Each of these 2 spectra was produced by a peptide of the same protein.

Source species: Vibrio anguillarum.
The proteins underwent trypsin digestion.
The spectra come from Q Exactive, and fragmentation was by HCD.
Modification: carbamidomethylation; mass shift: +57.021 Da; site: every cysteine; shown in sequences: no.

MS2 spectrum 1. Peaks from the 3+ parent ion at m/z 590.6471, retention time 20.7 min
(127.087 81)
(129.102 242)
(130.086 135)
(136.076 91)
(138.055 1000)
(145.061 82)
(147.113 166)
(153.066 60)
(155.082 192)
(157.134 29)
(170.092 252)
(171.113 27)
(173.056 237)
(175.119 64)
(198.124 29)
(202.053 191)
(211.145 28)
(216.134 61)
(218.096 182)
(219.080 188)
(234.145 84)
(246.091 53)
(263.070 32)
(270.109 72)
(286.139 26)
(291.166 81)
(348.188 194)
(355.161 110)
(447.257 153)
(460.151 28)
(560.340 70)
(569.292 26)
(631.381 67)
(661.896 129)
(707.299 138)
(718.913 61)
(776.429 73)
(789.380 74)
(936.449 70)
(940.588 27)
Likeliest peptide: AM(ox)DNPERPLVAIVGGSK
How sure: confident
Other possibilities: none
Peaks accounted for:
(127.087 81) = n/a
(129.102 242) = y1-H2O
(130.086 135) = y1-NH3
(136.076 91) = n/a
(138.055 1000) = n/a
(145.061 82) = n/a
(147.113 166) = y1
(153.066 60) = n/a
(155.082 192) = b2-CH4SO
(157.134 29) = n/a
(170.092 252) = n/a
(171.113 27) = n/a
(173.056 237) = n/a
(175.119 64) = n/a
(198.124 29) = n/a
(202.053 191) = n/a
(211.145 28) = n/a
(216.134 61) = y2-H2O
(218.096 182) = n/a
(219.080 188) = b2
(234.145 84) = y2
(246.091 53) = n/a
(263.070 32) = n/a
(270.109 72) = b3-CH4SO
(286.139 26) = n/a
(291.166 81) = y3
(348.188 194) = y4
(355.161 110) = n/a
(447.257 153) = y5
(460.151 28) = n/a
(560.340 70) = y6
(569.292 26) = n/a
(631.381 67) = y7
(661.896 129) = y13++
(707.299 138) = n/a
(718.913 61) = y14++
(776.429 73) = y15++
(789.380 74) = n/a
(936.449 70) = n/a
(940.588 27) = y10

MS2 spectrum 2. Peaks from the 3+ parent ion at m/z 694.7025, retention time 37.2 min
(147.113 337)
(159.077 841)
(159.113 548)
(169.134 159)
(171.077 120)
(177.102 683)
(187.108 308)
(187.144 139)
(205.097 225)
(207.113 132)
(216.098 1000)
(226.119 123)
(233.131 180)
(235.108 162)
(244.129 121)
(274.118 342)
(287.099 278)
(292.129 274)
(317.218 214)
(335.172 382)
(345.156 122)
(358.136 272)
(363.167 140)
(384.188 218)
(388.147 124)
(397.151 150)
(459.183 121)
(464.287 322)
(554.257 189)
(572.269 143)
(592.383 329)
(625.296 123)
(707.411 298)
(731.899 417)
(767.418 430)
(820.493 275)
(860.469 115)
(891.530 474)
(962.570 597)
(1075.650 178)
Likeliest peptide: SAGFSVAGGGDTLAAIDKFGIK
How sure: confident
Other possibilities: none
Peaks accounted for:
(147.113 337) = y1
(159.077 841) = b2
(159.113 548) = y3++
(169.134 159) = n/a
(171.077 120) = n/a
(177.102 683) = internal-GF-CO
(187.108 308) = internal-SV
(187.144 139) = n/a
(205.097 225) = internal-GF
(207.113 132) = internal-FS-CO
(216.098 1000) = b3
(226.119 123) = n/a
(233.131 180) = n/a
(235.108 162) = internal-FS
(244.129 121) = internal-DK
(274.118 342) = internal-GFS-H2O
(287.099 278) = internal-GGGD
(292.129 274) = internal-GFS
(317.218 214) = y3
(335.172 382) = a4
(345.156 122) = b4-H2O
(358.136 272) = n/a
(363.167 140) = b4
(384.188 218) = n/a
(388.147 124) = n/a
(397.151 150) = n/a
(459.183 121) = n/a
(464.287 322) = y4
(554.257 189) = n/a
(572.269 143) = n/a
(592.383 329) = y5
(625.296 123) = n/a
(707.411 298) = y6
(731.899 417) = y15++
(767.418 430) = y16++
(820.493 275) = y7
(860.469 115) = y18++
(891.530 474) = y8
(962.570 597) = y9
(1075.650 178) = y10

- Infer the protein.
  Phosphoglycerate kinase (pgk, A0ABD4QZ19).

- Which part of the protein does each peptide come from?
  AMDNPERPLVAIVGGSK (177-193), SAGFSVAGGGDTLAAIDKFGIK (332-353).

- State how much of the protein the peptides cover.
  10% (39 of 387 residues).